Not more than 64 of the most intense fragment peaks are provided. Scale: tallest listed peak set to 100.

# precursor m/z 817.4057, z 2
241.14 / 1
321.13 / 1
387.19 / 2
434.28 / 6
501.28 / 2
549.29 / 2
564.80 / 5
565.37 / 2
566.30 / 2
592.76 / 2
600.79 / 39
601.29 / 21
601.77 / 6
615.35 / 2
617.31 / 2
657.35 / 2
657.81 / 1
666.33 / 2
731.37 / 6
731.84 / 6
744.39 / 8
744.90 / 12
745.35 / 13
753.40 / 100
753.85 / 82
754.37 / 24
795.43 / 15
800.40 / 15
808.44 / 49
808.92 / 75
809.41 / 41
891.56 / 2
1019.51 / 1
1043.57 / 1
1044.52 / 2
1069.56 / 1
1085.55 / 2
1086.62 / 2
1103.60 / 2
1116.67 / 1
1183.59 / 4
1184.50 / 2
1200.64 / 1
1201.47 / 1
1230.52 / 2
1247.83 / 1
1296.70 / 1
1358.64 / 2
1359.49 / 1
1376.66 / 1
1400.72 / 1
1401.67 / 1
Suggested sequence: TRENNQWRDISSK
Confidence in the match: 99%
Other contenders: nothing close
Theoretical neutral mass: 1632.7968 Da | Precursor mass error: +0.0 ppm | Intensity explained: 20% | Bonds covered: 4 of 12 | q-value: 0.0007 | Taxon: Acidithiobacillus caldus | Precursor neutral mass: 1632.797 Da
Matched peaks:
  434.28 y4
  600.79 b9²⁺
  657.35 b10²⁺
  744.39 b12²⁺
  808.44 precursor-H2O²⁺
  1085.55 b8
  1086.62 b8 iso1
  1183.59 b9-NH3
  1184.50 b9-NH3 iso1
  1230.52 y10-NH3

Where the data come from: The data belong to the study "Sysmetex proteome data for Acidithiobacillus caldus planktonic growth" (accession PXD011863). The sample comes from Acidithiobacillus caldus. Sample details: material: planktonic cells. The peptides come from proteins digested with trypsin. MS/MS acquired on LTQ Orbitrap Elite. Expect fragment mass errors of up to 0.5 m/z.